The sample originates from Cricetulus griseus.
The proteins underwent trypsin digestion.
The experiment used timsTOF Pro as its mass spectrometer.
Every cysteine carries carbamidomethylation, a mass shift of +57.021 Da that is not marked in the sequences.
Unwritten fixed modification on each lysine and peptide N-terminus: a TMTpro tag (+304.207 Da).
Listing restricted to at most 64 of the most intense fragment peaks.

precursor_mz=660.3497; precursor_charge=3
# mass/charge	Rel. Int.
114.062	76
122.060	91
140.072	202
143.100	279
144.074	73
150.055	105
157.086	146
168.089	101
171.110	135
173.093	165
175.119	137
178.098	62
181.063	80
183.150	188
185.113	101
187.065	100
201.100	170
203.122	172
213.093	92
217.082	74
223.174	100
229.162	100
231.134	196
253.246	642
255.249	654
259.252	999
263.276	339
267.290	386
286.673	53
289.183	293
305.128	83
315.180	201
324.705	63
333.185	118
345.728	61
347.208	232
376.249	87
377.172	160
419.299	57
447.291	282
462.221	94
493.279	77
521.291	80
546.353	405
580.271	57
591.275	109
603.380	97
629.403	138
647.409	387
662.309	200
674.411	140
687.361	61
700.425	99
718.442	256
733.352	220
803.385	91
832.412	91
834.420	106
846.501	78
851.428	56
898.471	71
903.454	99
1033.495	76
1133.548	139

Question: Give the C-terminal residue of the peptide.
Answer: The residue is arginine (R).

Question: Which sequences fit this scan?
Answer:
1. AAVTAQTEAVAAEDTAR	99%

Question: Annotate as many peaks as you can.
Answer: y1 at 175.119, y3 at 347.208, b1 at 376.249, a2 at 419.299, b2 at 447.291, b3 at 546.353, y5 at 591.275, b4-H2O at 629.403, b4 at 647.409, y6 at 662.309, b5-H2O at 700.425, b5 at 718.442, y7 at 733.352, y8 at 832.412, b6 at 846.501, y9 at 903.454, y11 at 1133.548

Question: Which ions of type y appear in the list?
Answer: y1, y3, y5, y6, y7, y8, y9 and y11.

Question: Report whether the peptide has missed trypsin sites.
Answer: No.